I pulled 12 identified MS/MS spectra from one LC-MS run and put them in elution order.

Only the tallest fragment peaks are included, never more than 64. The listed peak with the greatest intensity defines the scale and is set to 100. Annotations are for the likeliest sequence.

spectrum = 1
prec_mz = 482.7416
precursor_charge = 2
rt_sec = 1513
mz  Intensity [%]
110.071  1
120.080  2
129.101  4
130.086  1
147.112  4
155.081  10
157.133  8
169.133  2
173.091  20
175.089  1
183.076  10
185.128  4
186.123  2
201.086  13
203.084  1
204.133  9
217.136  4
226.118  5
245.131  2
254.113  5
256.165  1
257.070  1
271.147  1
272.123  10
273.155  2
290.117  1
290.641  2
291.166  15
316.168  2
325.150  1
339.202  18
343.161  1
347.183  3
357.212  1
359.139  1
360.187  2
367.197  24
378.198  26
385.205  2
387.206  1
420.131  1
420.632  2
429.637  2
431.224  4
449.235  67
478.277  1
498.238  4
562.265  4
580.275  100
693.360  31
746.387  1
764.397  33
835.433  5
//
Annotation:
y6: 580.275
y5: 449.235
y8: 764.397
y7: 693.360
y4: 378.198
b4-H2O: 367.197
a2: 173.091
y3: 291.166
b2: 201.086
b2-H2O: 183.076
b3: 272.123
y2: 204.133
int. AL-CO: 157.133
b3-H2O: 254.113
y9: 835.433
int. LM-CO: 217.136
y1-H2O: 129.101
y5-H2O: 431.224
int. AL: 185.128
y6-H2O: 562.265
y1: 147.112
b5-H2O: 498.238
y7^2: 347.183
int. LM: 245.131
int. ALM: 316.168
y2-H2O: 186.123
y4-H2O: 360.187
y6^2: 290.641
y3-H2O: 273.155
b4: 385.205
int. MA: 203.084
a4: 357.212
y8-H2O: 746.387
int. AAL: 256.165
y1-NH3: 130.086
int. MAS: 290.117
int. AALM: 387.206
int. MA-CO: 175.089
Shortlist:
  EAALMASSGK (0.99)
Mods: none; Calculated mass: 963.4695 Da; Precursor error: -0.9 ppm; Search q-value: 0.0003; Neutral mass: 963.469 Da

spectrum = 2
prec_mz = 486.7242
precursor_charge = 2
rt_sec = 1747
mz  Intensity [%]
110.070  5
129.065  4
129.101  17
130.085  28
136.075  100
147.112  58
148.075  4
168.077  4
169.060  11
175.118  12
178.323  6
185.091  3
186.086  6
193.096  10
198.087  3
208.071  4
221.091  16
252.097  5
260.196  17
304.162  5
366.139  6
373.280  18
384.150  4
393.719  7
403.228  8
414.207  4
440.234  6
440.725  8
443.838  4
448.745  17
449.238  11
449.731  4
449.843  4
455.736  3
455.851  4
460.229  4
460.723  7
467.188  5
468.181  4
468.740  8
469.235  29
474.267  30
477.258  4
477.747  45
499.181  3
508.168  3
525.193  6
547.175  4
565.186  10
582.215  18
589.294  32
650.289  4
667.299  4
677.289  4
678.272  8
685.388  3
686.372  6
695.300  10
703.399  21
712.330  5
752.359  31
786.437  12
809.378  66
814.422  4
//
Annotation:
immonium Y: 136.075
y7: 809.378
y5: 589.294
y6: 752.359
y4: 474.267
b2: 221.091
y1: 175.118
a2: 193.096
y3: 403.228
b3-H2O: 366.139
y2: 304.162
b3: 384.150
b4: 499.181
Shortlist:
  YGYDAVER (0.99)
Mods: none; Calculated mass: 971.4349 Da; Precursor error: -1.0 ppm; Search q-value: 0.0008; Neutral mass: 971.434 Da

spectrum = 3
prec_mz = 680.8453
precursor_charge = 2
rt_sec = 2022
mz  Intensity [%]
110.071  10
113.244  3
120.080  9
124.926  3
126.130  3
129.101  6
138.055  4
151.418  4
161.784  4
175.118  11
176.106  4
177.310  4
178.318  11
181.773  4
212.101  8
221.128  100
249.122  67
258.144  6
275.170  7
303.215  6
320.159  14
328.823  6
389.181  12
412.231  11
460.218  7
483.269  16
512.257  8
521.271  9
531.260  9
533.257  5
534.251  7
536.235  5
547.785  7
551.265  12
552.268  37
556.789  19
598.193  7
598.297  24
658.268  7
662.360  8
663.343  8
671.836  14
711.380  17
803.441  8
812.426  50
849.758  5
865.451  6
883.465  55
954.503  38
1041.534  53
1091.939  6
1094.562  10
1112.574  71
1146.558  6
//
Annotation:
a2: 221.128
y11: 1112.574
b2: 249.122
y8: 883.465
y10: 1041.534
y7: 812.426
y9: 954.503
y5: 598.297
y11^2: 556.789
y6: 711.380
y4: 483.269
b3: 320.159
precursor-H2O^2: 671.836
b4-H2O: 389.181
y3: 412.231
immonium H: 110.071
y11-H2O: 1094.562
immonium F: 120.080
b6-H2O: 531.260
y10^2: 521.271
y2: 275.170
y11-H2O^2: 547.785
b5-H2O: 460.218
y8-H2O: 865.451
y2-NH3: 258.144
y1-H2O: 129.101
Shortlist:
  TFASAATLDAHQK (0.99)
Mods: none; Calculated mass: 1359.6783 Da; Precursor error: -1.6 ppm; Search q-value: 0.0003; Neutral mass: 1359.676 Da

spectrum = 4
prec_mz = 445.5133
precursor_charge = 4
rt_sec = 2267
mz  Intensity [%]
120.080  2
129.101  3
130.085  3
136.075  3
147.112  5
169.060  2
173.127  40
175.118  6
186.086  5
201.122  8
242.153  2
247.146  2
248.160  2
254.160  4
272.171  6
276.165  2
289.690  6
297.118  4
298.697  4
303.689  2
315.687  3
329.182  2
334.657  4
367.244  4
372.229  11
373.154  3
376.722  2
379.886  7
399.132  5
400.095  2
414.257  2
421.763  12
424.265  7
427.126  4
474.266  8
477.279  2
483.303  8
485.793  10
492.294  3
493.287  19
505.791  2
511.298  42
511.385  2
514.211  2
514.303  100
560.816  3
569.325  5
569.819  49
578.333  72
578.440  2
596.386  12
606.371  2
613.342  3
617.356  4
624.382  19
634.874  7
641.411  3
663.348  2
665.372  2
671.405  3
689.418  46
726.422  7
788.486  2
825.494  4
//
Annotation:
y9^2: 514.303
y10^2: 578.333
y10-NH3^2: 569.819
b5: 511.298
int. SL-CO: 173.127
b5-H2O: 493.287
b6: 624.382
a6: 596.386
y7^2: 421.763
y6^2: 372.229
y8^2: 485.793
y4: 474.266
a5: 483.303
int. SL: 201.122
y11^2: 634.874
y6-NH3: 726.422
b4: 424.265
y1: 175.118
y10-H2O^2: 569.325
int. QG: 186.086
b2: 254.160
y7-NH3: 825.494
b3: 367.244
y5-NH3: 613.342
y5^2: 315.687
y8-NH3^2: 477.279
b7^2: 376.722
y2: 276.165
b6-H2O: 606.371
y9-NH3^2: 505.791
b6-H2O^2: 303.689
b5-H2O^2: 247.146
int. SLQ: 329.182
Shortlist:
  RPIGSLQGQVLRPTTR (0.99)
Mods: none; Calculated mass: 1778.0275 Da; Precursor error: -1.9 ppm; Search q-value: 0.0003; Neutral mass: 1778.024 Da

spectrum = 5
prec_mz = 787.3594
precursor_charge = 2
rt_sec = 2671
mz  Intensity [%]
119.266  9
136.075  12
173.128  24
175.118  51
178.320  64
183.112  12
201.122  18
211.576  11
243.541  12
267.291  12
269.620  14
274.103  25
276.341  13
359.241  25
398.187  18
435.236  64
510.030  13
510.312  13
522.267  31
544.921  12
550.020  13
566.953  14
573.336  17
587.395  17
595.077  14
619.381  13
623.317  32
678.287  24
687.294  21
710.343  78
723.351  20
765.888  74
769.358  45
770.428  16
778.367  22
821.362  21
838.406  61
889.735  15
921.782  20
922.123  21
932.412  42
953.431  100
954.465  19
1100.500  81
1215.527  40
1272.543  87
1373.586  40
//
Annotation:
y8: 953.431
y11: 1272.543
y9: 1100.500
y6: 710.343
y3: 435.236
y7: 838.406
y1: 175.118
y10: 1215.527
y12: 1373.586
y5: 623.317
y4: 522.267
int. TGD: 274.103
y12-H2O^2: 678.287
a2: 173.128
precursor-H2O^2: 778.367
y12^2: 687.294
b2: 201.122
b2-H2O: 183.112
immonium Y: 136.075
Shortlist:
  LSTGDFDQSTSPYR (0.99)
Mods: none; Calculated mass: 1572.7056 Da; Precursor error: -0.9 ppm; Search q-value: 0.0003; Neutral mass: 1572.704 Da

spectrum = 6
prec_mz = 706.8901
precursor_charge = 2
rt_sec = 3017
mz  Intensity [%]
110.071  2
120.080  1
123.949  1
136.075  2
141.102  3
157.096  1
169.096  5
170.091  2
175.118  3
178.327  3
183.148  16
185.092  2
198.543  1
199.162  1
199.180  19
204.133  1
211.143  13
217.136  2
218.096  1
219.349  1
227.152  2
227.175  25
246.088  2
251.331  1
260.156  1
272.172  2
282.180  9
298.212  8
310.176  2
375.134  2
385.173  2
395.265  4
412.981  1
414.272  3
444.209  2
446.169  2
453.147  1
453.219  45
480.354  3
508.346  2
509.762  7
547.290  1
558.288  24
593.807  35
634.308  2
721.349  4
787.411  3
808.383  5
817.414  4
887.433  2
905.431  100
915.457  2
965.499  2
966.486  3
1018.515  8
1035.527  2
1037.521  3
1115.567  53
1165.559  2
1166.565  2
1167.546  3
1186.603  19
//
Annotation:
y9: 905.431
y11: 1115.567
y9^2: 453.219
y12^2: 593.807
b2: 227.175
y11^2: 558.288
y12: 1186.603
a2: 199.180
int. PL-CO: 183.148
int. PL: 211.143
int. IAP: 282.180
b3: 298.212
y10: 1018.515
y10^2: 509.762
int. AP: 169.096
y8: 808.383
b4: 395.265
y7: 721.349
int. AP-CO: 141.102
y1: 175.118
a5: 480.354
b5: 508.346
y6: 634.308
int. PS: 185.092
y9-H2O^2: 444.209
y2: 272.172
y5: 547.290
int. PS-CO: 157.096
Shortlist:
  LIAPLPSSSSSTPR (0.99)
Mods: none; Calculated mass: 1411.7671 Da; Precursor error: -1.0 ppm; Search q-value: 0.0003; Neutral mass: 1411.766 Da
Further peaks fit a co-eluting peptide: NMEAFGETGAGLGR, 2+, precursor 705.33. Ions: b2 246.088, b3 375.134, b4 446.169, y9 817.414, y11 1035.527

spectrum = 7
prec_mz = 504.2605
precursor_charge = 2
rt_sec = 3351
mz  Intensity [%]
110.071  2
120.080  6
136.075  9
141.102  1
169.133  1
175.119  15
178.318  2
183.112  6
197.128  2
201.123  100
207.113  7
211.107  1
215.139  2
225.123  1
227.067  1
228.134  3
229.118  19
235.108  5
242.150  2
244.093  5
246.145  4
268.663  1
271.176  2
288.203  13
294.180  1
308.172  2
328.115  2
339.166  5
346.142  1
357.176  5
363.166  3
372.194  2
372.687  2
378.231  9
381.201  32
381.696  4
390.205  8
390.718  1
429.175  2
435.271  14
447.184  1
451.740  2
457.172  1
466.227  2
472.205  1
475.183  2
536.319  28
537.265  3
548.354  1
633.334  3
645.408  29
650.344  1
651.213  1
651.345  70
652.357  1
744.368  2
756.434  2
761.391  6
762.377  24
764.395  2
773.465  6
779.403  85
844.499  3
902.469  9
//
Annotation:
a2: 201.123
y6: 779.403
y5: 651.345
y6-H2O^2: 381.201
y4: 536.319
y6-NH3: 762.377
b2: 229.118
y1: 175.119
y3: 435.271
y2: 288.203
y6^2: 390.205
y6-H2O: 761.391
immonium F: 120.080
int. QD: 244.093
b3: 357.176
b3-H2O: 339.166
y6-NH3^2: 381.696
y5-H2O: 633.334
int. LQ: 242.150
y2-NH3: 271.176
b2-H2O: 211.107
b4: 472.205
y4^2: 268.663
Shortlist:
  DLQDTFIR (0.99)
Mods: none; Calculated mass: 1006.5084 Da; Precursor error: -1.9 ppm; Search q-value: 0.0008; Neutral mass: 1006.506 Da
Further peaks fit a co-eluting peptide: YAQPLFIR, 2+, precursor 504.29. Ions: b2 235.108, b3 363.166, y4 548.354, y5 645.408, y6 773.465, y7 844.499

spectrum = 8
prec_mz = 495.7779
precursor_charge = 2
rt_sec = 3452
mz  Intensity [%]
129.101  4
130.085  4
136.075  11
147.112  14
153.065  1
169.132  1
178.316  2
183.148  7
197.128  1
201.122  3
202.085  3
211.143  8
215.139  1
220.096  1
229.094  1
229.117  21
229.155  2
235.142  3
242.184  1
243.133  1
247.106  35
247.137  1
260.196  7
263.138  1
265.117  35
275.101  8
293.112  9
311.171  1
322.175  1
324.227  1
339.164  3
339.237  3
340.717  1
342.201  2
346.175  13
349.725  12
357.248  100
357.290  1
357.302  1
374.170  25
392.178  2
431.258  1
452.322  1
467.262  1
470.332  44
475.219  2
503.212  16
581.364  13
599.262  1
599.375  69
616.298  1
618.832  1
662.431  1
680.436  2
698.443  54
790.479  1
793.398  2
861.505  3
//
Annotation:
y3: 357.248
y5: 599.375
y6: 698.443
y4: 470.332
a2: 265.117
b3-H2O: 374.170
int. VE: 229.117
b4-H2O: 503.212
y1: 147.112
y5-H2O: 581.364
y6^2: 349.725
immonium Y: 136.075
b2: 293.112
int. IP: 211.143
b2-H2O: 275.101
int. IP-CO: 183.148
y2: 260.196
y1-NH3: 130.085
y1-H2O: 129.101
int. VE-CO: 201.122
y7: 861.505
y3-H2O: 339.237
int. YV-CO: 235.142
y6-H2O: 680.436
int. VEI: 342.201
b3: 392.178
y4-H2O: 452.322
int. EI: 243.133
y6-H2O^2: 340.717
y7^2: 431.258
int. YV: 263.138
int. EI-CO: 215.139
int. IPL: 324.227
b5-H2O: 616.298
y2-H2O: 242.184
Shortlist:
  EYVEIPLK (0.99)
Mods: none; Calculated mass: 989.5433 Da; Precursor error: -2.1 ppm; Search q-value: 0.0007; Neutral mass: 989.541 Da

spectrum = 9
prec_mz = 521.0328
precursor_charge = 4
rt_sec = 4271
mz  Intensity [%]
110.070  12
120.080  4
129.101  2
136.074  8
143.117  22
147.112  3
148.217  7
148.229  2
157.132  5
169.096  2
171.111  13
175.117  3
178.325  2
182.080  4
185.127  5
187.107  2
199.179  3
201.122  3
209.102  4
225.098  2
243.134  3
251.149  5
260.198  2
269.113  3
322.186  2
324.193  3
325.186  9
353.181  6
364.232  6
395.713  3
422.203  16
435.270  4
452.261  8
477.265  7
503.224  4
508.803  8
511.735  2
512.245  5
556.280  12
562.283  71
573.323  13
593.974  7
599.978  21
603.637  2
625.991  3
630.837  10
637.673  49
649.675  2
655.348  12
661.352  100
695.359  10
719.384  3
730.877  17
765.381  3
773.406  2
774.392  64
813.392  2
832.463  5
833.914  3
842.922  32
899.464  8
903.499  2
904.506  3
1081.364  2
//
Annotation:
y17^3: 661.352
y14^3: 562.283
y13^2: 774.392
y16^3: 637.673
y14^2: 842.922
a2: 143.117
y15^3: 599.978
y12^2: 730.877
b2: 171.111
y9^2: 573.323
immonium H: 110.070
y10^2: 630.837
y11^2: 695.359
y8^2: 508.803
y15^2: 899.464
y7^2: 452.261
int. LLH: 364.232
int. AL-CO: 157.132
int. LH: 251.149
int. AL: 185.127
int. ALLH: 435.270
immonium F: 120.080
y1: 175.117
int. LS: 201.122
y14-H2O^2: 833.914
y13-H2O^2: 765.381
int. EL: 243.134
int. HS: 225.098
y6-NH3: 773.406
Shortlist:
  VALLHSAEDELLSFRQPR (0.99)
Mods: none; Calculated mass: 2080.1065 Da; Precursor error: -2.1 ppm; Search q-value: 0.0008; Neutral mass: 2080.102 Da

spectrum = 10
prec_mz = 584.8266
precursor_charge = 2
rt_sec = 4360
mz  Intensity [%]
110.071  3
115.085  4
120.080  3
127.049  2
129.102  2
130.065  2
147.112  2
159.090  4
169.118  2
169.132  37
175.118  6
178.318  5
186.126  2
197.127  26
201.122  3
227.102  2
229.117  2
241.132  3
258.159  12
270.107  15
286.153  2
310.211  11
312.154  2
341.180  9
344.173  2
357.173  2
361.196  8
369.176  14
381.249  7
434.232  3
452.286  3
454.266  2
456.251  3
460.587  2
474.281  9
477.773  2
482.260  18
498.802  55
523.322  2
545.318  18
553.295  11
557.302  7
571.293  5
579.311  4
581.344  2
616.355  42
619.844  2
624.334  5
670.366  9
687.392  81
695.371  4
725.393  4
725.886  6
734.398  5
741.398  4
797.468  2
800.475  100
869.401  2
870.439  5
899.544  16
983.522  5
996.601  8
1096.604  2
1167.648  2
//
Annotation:
y7: 800.475
y6: 687.392
y9^2: 498.802
y5: 616.355
int. PV-CO: 169.132
int. PV: 197.127
y4: 545.318
b5: 482.260
y8: 899.544
b3: 270.107
b4: 369.176
int. PVL: 310.211
b6: 553.295
y6-NH3: 670.366
a4: 341.180
y3: 474.281
y2: 361.196
y9: 996.601
int. PVLA: 381.249
y1: 175.118
b7: 624.334
immonium W: 159.090
b8: 695.371
int. PVLAA: 452.286
a5: 454.266
int. PVLAAA: 523.322
int. DPV: 312.154
y2-NH3: 344.173
Shortlist:
  GDPVLAAAIWR (0.99)
Mods: none; Calculated mass: 1167.6400 Da; Precursor error: -1.2 ppm; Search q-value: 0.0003; Neutral mass: 1167.639 Da

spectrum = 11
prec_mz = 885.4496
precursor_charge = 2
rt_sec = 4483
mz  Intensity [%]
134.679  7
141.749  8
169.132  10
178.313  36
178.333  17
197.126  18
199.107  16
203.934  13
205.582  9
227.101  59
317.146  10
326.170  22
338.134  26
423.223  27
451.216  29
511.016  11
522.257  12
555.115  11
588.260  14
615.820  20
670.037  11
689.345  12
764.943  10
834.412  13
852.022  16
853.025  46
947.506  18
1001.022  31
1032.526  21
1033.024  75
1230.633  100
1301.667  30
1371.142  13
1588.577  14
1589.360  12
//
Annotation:
y11: 1230.633
b2: 227.101
y12: 1301.667
b4-H2O: 451.216
b3-H2O: 338.134
y11^2: 615.820
y9: 947.506
a2: 199.107
y8: 834.412
b5-H2O: 522.257
Shortlist:
  EPEIAPWIAETDVATK (0.90)
Mods: none; Calculated mass: 1768.8883 Da; Precursor error: -2.1 ppm; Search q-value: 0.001; Neutral mass: 1768.885 Da

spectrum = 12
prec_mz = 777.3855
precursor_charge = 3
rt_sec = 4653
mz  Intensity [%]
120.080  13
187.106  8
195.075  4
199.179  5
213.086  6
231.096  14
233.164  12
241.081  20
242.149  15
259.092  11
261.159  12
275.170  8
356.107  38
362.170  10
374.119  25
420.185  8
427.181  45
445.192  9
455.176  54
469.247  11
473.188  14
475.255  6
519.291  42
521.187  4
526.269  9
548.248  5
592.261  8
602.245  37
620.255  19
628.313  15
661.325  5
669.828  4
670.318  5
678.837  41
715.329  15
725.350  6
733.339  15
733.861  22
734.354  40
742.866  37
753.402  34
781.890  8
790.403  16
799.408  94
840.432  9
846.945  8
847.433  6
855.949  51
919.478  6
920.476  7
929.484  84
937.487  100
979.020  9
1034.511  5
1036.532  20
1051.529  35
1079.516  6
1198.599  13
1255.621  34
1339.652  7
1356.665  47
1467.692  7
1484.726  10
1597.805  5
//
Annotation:
y9: 937.487
y15^2: 799.408
y17^2: 929.484
b4-H2O: 455.176
y16^2: 855.949
y13: 1356.665
y5: 519.291
y13^2: 678.837
y14-NH3^2: 734.354
b3-H2O: 356.107
b5-H2O: 602.245
y14^2: 742.866
y10: 1051.529
y12: 1255.621
y7: 753.402
b3: 374.119
y14-H2O^2: 733.861
b2-H2O: 241.081
y19^2: 1036.532
b5: 620.255
y15-H2O^2: 790.403
b6: 733.339
int. IQ: 242.149
b6-H2O: 715.329
y12^2: 628.313
a2: 231.096
b4: 473.188
y11: 1198.599
immonium F: 120.080
int. FI: 261.159
int. FI-CO: 233.164
y9^2: 469.247
b2: 259.092
y14: 1484.726
int. DVF: 362.170
y8: 840.432
y10^2: 526.269
a4: 445.192
y18^2: 979.020
y3: 275.170
int. TGFN: 420.185
a5: 592.261
y16-H2O^2: 846.945
y14-NH3: 1467.692
y16-NH3^2: 847.433
int. DVFI: 475.255
y9-H2O: 919.478
y15: 1597.805
y10-NH3: 1034.511
y13-NH3^2: 670.318
y13-H2O^2: 669.828
Shortlist:
  EEDVFIIQTGFNPSPHPFGAK (0.99)
Mods: none; Calculated mass: 2329.1379 Da; Precursor error: -1.4 ppm; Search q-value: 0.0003; Neutral mass: 2329.135 Da

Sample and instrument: Species listed for the study: Yarrowia lipolytica and Rhodotorula toruloides. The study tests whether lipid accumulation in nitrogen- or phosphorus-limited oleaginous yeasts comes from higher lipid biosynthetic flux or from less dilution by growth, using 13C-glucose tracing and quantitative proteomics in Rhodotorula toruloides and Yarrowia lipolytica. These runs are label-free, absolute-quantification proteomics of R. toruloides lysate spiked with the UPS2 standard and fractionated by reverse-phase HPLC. The peptides result from digestion with trypsin. Spectra were acquired by HCD fragmentation.